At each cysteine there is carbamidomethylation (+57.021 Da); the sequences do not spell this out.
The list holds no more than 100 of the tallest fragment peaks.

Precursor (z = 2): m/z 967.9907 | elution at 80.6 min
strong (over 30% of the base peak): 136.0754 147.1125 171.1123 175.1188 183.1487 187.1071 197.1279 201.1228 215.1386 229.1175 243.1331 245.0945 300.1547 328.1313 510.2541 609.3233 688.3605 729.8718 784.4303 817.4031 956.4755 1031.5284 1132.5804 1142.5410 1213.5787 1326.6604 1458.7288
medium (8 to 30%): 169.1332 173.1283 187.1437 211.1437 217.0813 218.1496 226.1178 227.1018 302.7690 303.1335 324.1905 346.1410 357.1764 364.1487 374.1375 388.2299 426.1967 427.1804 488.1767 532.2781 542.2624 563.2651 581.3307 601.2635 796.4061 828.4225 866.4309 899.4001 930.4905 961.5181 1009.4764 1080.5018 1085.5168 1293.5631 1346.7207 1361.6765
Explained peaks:
175.1188	y1
388.2299	y4
784.4303	y8
956.4755	y10
1085.5168	y11
1142.5410	y12
1213.5787	y13
1326.6604	y14
324.1905	b3
510.2541	b5
609.3233	b6
563.2651	y12-NH3^2
581.3307	a6
300.1547	LEG internal
Peptide matches:
  (pyro)-QVLEGVLAGEGDPEAVAAAR, probability 90%
Mods: cyclisation to pyroglutamate on the N-terminus
Elemental formula: C83H135N23O30
Calculated mass: 1933.9745 Da
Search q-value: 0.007
Residues whose order the peaks leave open: Q1-L3, E4-G5, G11-D12, P13-V16

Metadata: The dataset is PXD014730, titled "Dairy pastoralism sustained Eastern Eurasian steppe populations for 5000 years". Sample details: organism: Homo sapiens (ancient); material: dental calculus; extract: demineralized, SP3 protein extraction. Proteolysis: trypsin. The instrument was Q Exactive.